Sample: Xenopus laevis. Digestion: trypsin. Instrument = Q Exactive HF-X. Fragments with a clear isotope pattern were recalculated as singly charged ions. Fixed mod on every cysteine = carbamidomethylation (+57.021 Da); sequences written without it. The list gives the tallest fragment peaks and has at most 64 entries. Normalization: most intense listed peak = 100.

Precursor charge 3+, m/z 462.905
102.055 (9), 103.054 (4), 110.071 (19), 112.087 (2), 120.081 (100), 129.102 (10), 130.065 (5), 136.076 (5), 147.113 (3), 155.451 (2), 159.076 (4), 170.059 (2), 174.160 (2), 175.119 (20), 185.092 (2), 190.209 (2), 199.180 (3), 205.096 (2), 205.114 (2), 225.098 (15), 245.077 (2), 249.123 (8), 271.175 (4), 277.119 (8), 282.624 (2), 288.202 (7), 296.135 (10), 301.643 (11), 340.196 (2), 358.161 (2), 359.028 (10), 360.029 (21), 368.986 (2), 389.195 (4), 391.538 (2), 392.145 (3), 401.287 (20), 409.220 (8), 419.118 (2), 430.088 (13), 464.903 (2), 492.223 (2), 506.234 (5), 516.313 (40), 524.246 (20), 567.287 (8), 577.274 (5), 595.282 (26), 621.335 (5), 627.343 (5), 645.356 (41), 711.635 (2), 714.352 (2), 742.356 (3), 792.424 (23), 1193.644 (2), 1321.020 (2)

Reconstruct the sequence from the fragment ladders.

The neutral mass of the precursor (m/z 462.905, 3+) is 1385.693 Da.

From the C-terminus, the y series, with water plus one proton (19.018) as its origin:
y1 175.119: +156.101 = R
y2 288.202: +113.083 = L/I
y3 401.287: +113.085 = L/I
y4 516.313: +115.026 = D
y5 645.356: +129.043 = E
y6 792.424: +147.068 = F
MH+ - last y ion: 594.28 = a stretch of undetermined residues

b ladder, starting at 1.007 for a proton, read from the N-terminus:
b2 225.098: +224.091 = a gap that fits H + S (order open)
b3 296.135: +71.037 = A
b4 409.220: +113.085 = L/I
b5 524.246: +115.026 = maybe D
b6 595.282: +71.036 = A
b7 742.356: +147.074 = F

So far the sequence reads [224.091]AL[115.026]AFEDLLR, with masses in place of the unread parts. Each L may be isoleucine.

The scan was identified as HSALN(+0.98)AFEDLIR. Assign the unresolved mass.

Gap 224.091 -> HS (224.091)
Gap 115.026 -> N(+0.98) (115.027)
Peptide mass: 1385.694 Da (calculated).

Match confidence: 99%
Explained peaks:
  102.055 E immonium
  110.071 H immonium
  112.087 R-NH3 immonium
  120.081 F immonium
  159.076 internal SA
  175.119 y1
  205.114 b4²⁺
  225.098 b2
  245.077 internal ED
  249.123 internal FE-CO
  271.175 y2-NH3
  277.119 internal FE
  288.202 y2
  296.135 b3
  358.161 internal EDL
  392.145 internal FED
  401.287 y3
  409.220 b4
  506.234 b5-H2O
  516.313 y4
  524.246 b5
  567.287 a6
  577.274 b6-H2O
  595.282 b6
  627.343 y5-H2O
  645.356 y5
  714.352 a7
  742.356 b7
  792.424 y6